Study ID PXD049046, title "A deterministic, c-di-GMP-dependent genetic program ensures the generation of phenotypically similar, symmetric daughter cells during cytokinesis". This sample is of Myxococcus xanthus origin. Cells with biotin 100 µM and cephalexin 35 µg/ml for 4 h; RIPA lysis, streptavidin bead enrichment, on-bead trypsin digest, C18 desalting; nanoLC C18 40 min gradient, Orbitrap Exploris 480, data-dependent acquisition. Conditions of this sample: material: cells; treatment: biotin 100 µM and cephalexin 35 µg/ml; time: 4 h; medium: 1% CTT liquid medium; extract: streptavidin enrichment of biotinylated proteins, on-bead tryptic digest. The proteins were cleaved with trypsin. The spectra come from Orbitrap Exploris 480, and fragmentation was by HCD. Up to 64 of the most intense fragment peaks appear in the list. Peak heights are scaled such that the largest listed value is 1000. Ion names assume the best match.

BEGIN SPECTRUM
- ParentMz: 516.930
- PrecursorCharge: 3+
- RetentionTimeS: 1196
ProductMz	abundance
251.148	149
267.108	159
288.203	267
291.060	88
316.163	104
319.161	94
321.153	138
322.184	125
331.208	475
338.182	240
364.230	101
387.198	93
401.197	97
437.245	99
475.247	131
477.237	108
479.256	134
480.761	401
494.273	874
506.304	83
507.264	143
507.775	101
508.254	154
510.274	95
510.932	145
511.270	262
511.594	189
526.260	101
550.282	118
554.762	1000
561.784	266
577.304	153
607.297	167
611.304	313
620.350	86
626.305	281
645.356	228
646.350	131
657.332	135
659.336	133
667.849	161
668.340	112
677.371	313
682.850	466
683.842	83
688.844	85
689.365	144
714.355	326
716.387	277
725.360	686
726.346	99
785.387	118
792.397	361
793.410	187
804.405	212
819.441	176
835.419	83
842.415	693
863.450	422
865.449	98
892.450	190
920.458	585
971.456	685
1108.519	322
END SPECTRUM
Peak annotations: 338.182 [y2], 437.245 [y3], 494.273 [y4], 657.332 [y5], 714.355 [y6], 785.387 [y7], 842.415 [y8], 971.456 [y9], 1108.519 [y10], 554.762 [y10++], 611.304 [y11++], 667.849 [y12++], 725.360 [y13++], 835.419 [b8], 892.450 [b9], 321.153 [y2-NH3], 659.336 [y12-NH3++], 689.365 [b6-H2O], 510.932 [prec-H2O+++], 251.148 [internal IH], 267.108 [internal HE], 511.270 [prec-H2O+++ isotope]
Candidates, best first:
1. VDIIHEGAGYGVYR, firm
Molecular formula: C70H105N19O21 | Share of listed intensity explained: 47% | Cleavages seen: 12 of 13 | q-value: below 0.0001 | Order taken from the database: Y13-R14